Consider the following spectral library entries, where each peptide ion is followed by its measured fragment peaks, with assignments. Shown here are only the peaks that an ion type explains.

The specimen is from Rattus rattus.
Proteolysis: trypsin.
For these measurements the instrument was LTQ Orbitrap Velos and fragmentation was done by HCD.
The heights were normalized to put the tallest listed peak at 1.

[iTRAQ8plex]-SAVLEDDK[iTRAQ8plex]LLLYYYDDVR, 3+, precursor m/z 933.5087
136.076/0.14 "imm(Y)"
158.093/0.06 "y(1)-NH3"
175.119/0.35 "y(1)"
227.175/0.04 "int LL"
257.161/0.08 "y(2)-NH3"
274.187/1.00 "y(2)"
277.156/0.02 "int LY"
299.139/0.07 "int YY-CO"
305.209/0.05 "tag ion"
327.135/0.05 "int YY"
389.215/0.13 "y(3)"
392.241/0.18 "b(1)"
394.125/0.05 "int YDD"
435.283/0.06 "a(2)"
445.268/0.09 "b(2)-H2O"
463.278/0.22 "b(2)"
534.354/0.07 "a(3)"
562.348/0.20 "b(3)"
667.305/0.03 "y(5)"
675.430/0.07 "b(4)"
733.919/0.03 "b(8) 2+"
734.412/0.03 "b(8) 2+ iso1"
830.369/0.05 "y(6)"
901.488/0.03 "b(6)-H2O"
919.506/0.03 "b(6)"
993.430/0.08 "y(7)"
1034.532/0.07 "b(7)"
1106.517/0.07 "y(8)"
1107.505/0.03 "y(8) iso1"
1219.603/0.04 "y(9)"
Probability correct: 0.99

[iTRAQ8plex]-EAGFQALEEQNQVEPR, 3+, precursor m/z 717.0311
101.071/0.13 "imm(Q)"
102.055/0.06 "imm(E)"
129.066/0.07 "int AG"
158.092/0.06 "y(1)-NH3"
175.119/0.33 "y(1)"
243.109/0.11 "int QN"
243.134/0.04 "int LE"
255.145/0.14 "y(2)-NH3"
272.172/1.00 "y(2)"
276.135/0.06 "int FQ"
305.210/0.05 "tag ion"
383.204/0.04 "y(3)-H2O"
401.215/0.08 "y(3)"
434.252/0.38 "b(1)"
500.283/0.08 "y(4)"
505.288/0.20 "b(2)"
544.301/0.04 "b(3)-H2O"
562.310/0.67 "b(3)"
628.341/0.06 "y(5)"
681.384/0.17 "a(4)"
709.379/0.27 "b(4)"
742.386/0.09 "y(6)"
809.444/0.06 "a(5)"
837.438/0.32 "b(5)"
853.420/0.04 "y(7)-NH3"
870.442/0.06 "y(7)"
908.475/0.24 "b(6)"
999.482/0.07 "y(8)"
1021.556/0.05 "b(7)"
1128.528/0.06 "y(9)"
Probability correct: 0.99